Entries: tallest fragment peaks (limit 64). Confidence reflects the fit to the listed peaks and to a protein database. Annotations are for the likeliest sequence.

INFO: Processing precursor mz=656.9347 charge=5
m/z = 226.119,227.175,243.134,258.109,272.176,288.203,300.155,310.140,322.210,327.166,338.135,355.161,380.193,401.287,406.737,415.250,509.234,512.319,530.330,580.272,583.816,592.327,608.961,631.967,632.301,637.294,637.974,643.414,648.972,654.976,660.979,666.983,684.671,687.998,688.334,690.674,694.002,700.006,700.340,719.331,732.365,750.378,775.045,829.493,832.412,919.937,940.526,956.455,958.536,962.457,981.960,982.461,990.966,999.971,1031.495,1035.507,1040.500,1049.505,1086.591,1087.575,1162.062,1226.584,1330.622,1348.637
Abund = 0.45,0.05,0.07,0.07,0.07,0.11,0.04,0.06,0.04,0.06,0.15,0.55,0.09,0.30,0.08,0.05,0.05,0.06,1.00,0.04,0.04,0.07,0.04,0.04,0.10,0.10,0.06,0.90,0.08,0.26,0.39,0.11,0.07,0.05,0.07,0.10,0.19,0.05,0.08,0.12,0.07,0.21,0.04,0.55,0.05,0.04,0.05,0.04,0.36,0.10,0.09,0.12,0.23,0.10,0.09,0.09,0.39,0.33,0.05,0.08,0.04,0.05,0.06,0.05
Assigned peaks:
288.203 y2+ +IR
401.287 y3+ +I
530.330 y4+ +E
643.414 y5+ +L
322.210 y5++
829.493 y6+ +W
415.250 y6++
958.536 y7+ +E
1086.591 y8+ +Q
592.327 y9++ +P
243.134 b2+ +EI
380.193 b3+ +H
509.234 b4+ +E
637.294 b5+ +Q
750.378 b6+ +I
962.457 b8+ +PD
608.961 b16+++
956.455 b17++ +S
637.974 b17+++
999.971 b18++ +S
666.983 b18+++
1049.505 b19++ +V
700.006 b19+++
1162.062 b21++ +PQ
775.045 b21+++
1226.584 b22++ +E
512.319 y4-H2O+
406.737 y6-NH3++
940.526 y7-H2O+
583.816 y9-NH3++
990.966 b18-H2O++
1040.500 b19-H2O++
226.119 PQ internal
227.175 II internal
258.109 EQ internal
355.161 PQE internal
700.340 b19+++ iso1
Ranked matches:
  EIHEQIPDTHLVMHGSSSVPQEWLEIIR (almost certain, 99%)
Formula: C145H226N40O45S
Calculated monoisotopic mass: 3279.6346 Da
Mass error: +0.8 ppm
Stretches of unproven order: E1-I2, P7-D8, T9-S16, I27-R28

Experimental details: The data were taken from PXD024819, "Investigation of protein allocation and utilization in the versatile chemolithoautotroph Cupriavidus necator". Taxon: Cupriavidus necator H16. Sample details: strain: H16 (DSM 428); genome: GCA_000009285.2; material: whole cells; setting: chemostat steady state; medium: minimal medium, ammonium limitation (fructose carbon source); dilution rate: 0.25 per hour. Enzyme: trypsin. Acquisition details: instrument Q Exactive HF, fragmentation HCD.